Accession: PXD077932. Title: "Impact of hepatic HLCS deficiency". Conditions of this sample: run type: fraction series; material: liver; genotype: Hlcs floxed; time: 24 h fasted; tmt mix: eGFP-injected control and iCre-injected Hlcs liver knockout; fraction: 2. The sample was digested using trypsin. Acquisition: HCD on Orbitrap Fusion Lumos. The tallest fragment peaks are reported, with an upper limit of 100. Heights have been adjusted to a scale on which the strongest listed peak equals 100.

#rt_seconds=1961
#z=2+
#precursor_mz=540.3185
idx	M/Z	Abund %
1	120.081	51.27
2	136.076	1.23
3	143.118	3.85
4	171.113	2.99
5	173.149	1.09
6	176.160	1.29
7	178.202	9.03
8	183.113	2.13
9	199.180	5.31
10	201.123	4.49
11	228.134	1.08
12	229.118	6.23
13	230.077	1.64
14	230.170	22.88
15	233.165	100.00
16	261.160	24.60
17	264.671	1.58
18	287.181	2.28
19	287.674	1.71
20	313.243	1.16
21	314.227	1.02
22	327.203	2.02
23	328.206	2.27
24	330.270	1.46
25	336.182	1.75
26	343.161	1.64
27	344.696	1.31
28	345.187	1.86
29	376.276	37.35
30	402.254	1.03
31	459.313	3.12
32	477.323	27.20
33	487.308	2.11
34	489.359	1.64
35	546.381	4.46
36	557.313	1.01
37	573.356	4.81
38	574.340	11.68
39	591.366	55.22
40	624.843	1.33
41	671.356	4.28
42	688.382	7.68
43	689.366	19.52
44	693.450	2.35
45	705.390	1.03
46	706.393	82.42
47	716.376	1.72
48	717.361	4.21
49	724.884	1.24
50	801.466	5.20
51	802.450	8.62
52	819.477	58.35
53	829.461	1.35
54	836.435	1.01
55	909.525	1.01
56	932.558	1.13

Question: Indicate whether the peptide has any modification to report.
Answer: Yes. Modification list: a TMT 6/10/11-plex tag on K7.

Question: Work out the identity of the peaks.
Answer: 376.276: y1 +K(+229.16), 477.323: y2 +T, 591.366: y3 +N, 706.393: y4 +D, 819.477: y5 +I, 932.558: y6 +I, 261.160: b2 +FI, 459.313: y2-H2O, 573.356: y3-H2O, 574.340: y3-NH3, 688.382: y4-H2O, 689.366: y4-NH3, 344.696: y4-H2O(2+), 345.187: y4-NH3(2+), 801.466: y5-H2O, 802.450: y5-NH3, 233.165: a2, 201.123: ID-CO internal, 229.118: ID internal, 230.077: DN internal, 343.161: IDN internal, 120.081: F immonium, 230.170: tag ion

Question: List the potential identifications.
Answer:
1. FIIDNTK(+229.16) [0.99]

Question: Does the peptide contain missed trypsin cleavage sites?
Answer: No missed cleavages.